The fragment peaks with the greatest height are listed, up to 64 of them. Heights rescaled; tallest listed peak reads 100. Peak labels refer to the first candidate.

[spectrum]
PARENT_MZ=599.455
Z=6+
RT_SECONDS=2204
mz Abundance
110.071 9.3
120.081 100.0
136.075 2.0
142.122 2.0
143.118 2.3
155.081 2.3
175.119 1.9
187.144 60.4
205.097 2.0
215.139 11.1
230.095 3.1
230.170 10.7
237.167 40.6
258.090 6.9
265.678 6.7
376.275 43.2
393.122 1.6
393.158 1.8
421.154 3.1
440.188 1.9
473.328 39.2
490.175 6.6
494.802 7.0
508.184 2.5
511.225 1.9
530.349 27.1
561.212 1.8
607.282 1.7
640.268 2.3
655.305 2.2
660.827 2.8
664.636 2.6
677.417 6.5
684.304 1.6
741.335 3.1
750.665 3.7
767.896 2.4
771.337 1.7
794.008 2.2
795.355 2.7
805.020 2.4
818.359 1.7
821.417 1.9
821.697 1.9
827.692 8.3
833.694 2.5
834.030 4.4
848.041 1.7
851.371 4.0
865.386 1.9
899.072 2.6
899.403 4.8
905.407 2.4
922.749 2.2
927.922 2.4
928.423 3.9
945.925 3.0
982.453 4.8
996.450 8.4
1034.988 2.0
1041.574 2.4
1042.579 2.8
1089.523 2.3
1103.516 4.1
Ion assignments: {"y1": 376.28, "y2": 473.33, "y2(2+)": 237.17, "y3": 530.35, "y3(2+)": 265.68, "y4": 677.42, "y13(2+)": 899.40, "b2": 215.14, "b13(2+)": 767.90, "b17(2+)": 1034.99, "b18(2+)": 1103.52, "a2": 187.14, "int GP": 155.08, "int FG": 205.10, "int PC[Carbamidomethyl]-CO": 230.10, "int PC[Carbamidomethyl]": 258.09, "int PYC[Carbamidomethyl]": 421.15, "int PC[Carbamidomethyl]YS": 508.18, "H immonium": 110.07, "F immonium": 120.08, "Y immonium": 136.08, "whole tag": 230.17}
Match: TLTSGGHAEHEGK[TMT6plex]PYC[Carbamidomethyl]NHPC[Carbamidomethyl]YSAMFGPK[TMT6plex], 0.90
Calculated mass: 3590.6899 Da
Share of listed intensity explained: 76%
Protein: Cysteine-rich protein 1 (Crip1, P63254)
Precursor neutral mass: 3590.686 Da
Residues whose order the peaks leave open: T1-L2, T3-K13, P14-Y15, C16-N17, P19-M24

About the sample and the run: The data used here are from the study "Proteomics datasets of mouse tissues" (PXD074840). Sample from Mus musculus. Recorded for this sample: strain: C57BL/6N; sex: male and female mixed in TMT set. Protease: trypsin. Fragmentation: HCD; instrument: Orbitrap Exploris 240.